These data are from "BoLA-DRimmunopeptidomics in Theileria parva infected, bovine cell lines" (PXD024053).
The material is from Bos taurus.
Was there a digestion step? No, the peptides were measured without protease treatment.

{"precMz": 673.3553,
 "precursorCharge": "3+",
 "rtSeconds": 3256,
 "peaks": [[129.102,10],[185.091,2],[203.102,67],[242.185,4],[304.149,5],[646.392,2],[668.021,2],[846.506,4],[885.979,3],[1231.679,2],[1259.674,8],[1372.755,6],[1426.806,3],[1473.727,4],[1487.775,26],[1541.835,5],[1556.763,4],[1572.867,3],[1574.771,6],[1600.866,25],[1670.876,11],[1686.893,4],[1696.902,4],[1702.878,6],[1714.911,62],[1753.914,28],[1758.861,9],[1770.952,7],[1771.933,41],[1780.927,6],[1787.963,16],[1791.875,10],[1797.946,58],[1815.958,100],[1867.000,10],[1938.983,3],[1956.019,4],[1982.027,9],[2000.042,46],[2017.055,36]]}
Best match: LKKEFTVFEHIDINTPS
Reliability: 0.90
Modifications: none
Elemental formula: C93H144N22O28
Theoretical neutral mass: 2017.0520 Da
Precursor mass error: -3.9 ppm
Bonds covered: 9 of 16
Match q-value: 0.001
Measured neutral mass: 2017.044 Da
Peak annotations:
1815.958,b15
203.102,y2
1714.911,b14
1797.946,b15-H2O
1487.775,b12
1600.866,b13
1787.963,a15
1758.861,y15-H2O
1259.674,b10
1372.755,b11
304.149,y3
846.506,b7
1696.902,b14-H2O
242.185,b2
1572.867,a13
1231.679,a10
185.091,y2-H2O
646.392,b5